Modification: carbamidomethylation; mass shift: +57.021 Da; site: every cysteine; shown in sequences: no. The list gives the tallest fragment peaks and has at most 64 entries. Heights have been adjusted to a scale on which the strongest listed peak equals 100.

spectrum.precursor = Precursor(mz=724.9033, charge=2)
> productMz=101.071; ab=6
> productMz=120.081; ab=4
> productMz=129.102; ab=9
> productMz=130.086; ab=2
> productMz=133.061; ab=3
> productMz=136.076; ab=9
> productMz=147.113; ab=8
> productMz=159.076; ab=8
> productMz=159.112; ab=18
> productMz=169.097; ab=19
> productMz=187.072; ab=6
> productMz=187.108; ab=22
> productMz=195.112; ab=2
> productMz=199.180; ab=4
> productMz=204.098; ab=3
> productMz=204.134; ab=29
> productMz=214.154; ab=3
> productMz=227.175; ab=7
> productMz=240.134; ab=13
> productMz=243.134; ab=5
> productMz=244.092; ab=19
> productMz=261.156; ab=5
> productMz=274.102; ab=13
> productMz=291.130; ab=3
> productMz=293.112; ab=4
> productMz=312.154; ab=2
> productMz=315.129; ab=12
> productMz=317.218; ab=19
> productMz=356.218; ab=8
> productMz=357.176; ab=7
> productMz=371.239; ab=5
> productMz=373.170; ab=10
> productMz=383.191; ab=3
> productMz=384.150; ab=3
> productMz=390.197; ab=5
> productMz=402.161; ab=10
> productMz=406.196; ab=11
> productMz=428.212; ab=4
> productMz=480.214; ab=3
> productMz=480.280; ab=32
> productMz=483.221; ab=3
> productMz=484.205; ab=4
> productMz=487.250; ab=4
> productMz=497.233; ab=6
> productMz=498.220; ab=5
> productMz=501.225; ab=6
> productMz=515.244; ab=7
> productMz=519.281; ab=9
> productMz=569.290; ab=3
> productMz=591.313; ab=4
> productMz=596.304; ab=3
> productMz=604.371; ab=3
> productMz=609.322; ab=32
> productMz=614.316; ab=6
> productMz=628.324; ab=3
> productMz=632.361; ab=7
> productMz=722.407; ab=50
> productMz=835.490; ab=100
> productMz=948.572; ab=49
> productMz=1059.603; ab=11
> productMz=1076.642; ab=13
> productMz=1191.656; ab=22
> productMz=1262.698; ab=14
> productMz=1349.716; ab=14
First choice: VSADQILLEYLGK
Assignment confidence: 99%
Chemical formula: C66H109N15O21 | Calculated monoisotopic mass: 1447.7922 Da | Cleavages seen: 12 of 12 | Protein: GH11706p (Dmel\CG14355, Q9VFM5) | Location: 388-400 | Species: Drosophila melanogaster | Precursor neutral mass: 1447.792 Da | Residues the ladder does not order: none
Peak labels: y1 = 147.113, y2 = 204.134, y3 = 317.218, y4 = 480.280, y5 = 609.322, y6 = 722.407, y7 = 835.490, y8 = 948.572, y9 = 1076.642, y10 = 1191.656, y11 = 1262.698, y12 = 1349.716, b2 = 187.108, b4 = 373.170, b5 = 501.225, b6 = 614.316, y1-H2O = 129.102, y1-NH3 = 130.086, y5-H2O = 591.313, y9-NH3 = 1059.603, b2-H2O = 169.097, b3-H2O = 240.134, b5-H2O = 483.221, b5-NH3 = 484.205, b6-H2O = 596.304, a2 = 159.112, internal SA = 159.076, internal AD = 187.072, internal IL-CO = 199.180, internal IL = 227.175, internal LE = 243.134, internal DQ = 244.092, internal SAD = 274.102, internal EY = 293.112, internal ADQ = 315.129, internal LLE = 356.218, internal DQI = 357.176, internal SADQ = 402.161, internal LEY = 406.196, internal ADQI = 428.212, internal LLEY = 519.281, imm Q = 101.071, imm Y = 136.076

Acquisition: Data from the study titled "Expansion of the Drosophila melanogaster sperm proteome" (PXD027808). organism=Drosophila melanogaster. Sample conditions: strain: w1118; material: sperm from seminal vesicles; time: 7 days old; medium: cornmeal medium. The digest was prepared with trypsin. Instrument of acquisition: Q Exactive.